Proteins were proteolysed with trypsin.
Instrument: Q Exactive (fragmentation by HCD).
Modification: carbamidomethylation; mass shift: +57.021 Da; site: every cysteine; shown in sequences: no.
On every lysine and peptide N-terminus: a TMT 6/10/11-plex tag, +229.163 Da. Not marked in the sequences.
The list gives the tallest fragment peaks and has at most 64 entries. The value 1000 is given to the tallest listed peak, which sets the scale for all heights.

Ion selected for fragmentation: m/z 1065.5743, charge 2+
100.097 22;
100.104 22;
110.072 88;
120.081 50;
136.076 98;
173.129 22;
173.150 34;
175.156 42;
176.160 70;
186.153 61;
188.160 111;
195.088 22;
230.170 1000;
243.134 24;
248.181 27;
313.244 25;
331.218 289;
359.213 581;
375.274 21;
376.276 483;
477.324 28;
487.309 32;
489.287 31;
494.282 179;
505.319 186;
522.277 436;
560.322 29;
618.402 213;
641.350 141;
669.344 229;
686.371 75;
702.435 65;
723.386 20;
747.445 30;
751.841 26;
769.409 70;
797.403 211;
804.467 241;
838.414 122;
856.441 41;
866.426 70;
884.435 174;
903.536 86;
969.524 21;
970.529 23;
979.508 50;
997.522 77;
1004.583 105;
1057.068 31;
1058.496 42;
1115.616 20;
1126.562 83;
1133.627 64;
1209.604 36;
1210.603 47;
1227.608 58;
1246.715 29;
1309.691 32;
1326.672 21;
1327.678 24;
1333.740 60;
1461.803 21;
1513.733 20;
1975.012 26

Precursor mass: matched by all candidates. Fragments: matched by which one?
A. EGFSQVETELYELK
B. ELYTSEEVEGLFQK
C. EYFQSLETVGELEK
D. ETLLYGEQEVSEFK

Option C: EYFQSLETVGELEK.

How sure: 99%
Peak identities: Imm-F 120.08, Imm-Y 136.08, cleaved tag 230.17, LE internal 243.13, a1+ 331.22, b1+ 359.21, y1+ 376.28, y2-H2O+ 487.31, a2+ 494.28, y2+ 505.32, b2+ 522.28, y3+ 618.40, a3+ 641.35, b3+ 669.34, y4+ 747.45, a4+ 769.41, b4+ 797.40, y5+ 804.47, a5+ 856.44, b5-H2O+ 866.43, b5+ 884.44, y6+ 903.54, a6+ 969.52, a6+ isotope 970.53, b6-H2O+ 979.51, b6+ 997.52, y7+ 1004.58, p-NH3++ 1057.07, y8-H2O+ 1115.62, b7+ 1126.56, y8+ 1133.63, b8-H2O+ 1209.60, b8-H2O+ isotope 1210.60, b8+ 1227.61, y9+ 1246.72, b9+ 1326.67, b9+ isotope 1327.68, y10+ 1333.74, y11+ 1461.80